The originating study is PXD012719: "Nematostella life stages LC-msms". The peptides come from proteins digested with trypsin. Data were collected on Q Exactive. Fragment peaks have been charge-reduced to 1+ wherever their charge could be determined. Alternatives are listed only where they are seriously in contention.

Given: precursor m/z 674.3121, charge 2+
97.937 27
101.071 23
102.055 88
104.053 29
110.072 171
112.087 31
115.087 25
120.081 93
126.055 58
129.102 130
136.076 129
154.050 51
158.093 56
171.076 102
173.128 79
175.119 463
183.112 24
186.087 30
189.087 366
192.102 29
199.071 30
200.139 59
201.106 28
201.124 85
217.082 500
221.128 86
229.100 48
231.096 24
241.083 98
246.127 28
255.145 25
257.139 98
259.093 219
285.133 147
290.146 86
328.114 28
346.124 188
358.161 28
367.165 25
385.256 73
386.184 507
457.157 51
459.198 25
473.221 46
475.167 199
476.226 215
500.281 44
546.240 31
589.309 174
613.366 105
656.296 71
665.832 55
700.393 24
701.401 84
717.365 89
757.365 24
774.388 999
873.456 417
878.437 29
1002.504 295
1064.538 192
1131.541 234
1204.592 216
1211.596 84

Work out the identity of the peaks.
175.119 (y1 +R), 290.146 (y2 +D), 476.226 (y3 +W), 589.309 (y4 +I), 717.365 (y5 +Q), 774.388 (y6 +G), 873.456 (y7 +V), 1002.504 (y8 +E), 1131.541 (y9 +E), 217.082 (b2 +SE), 346.124 (b3 +E), 475.167 (b4 +E), 158.093 (y1-NH3), 459.198 (y3-NH3), 757.365 (y6-NH3), 199.071 (b2-H2O), 328.114 (b3-H2O), 457.157 (b4-H2O), 189.087 (a2), 186.087 (int. GQ), 231.096 (int. EE-CO), 241.083 (int. EE-H2O), 259.093 (int. EE), 358.161 (int. EEV), 101.071 (imm(Q)), 102.055 (imm(E)), 112.087 (imm(R-NH3))

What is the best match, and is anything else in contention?
SEEEVGQIWDR (99%)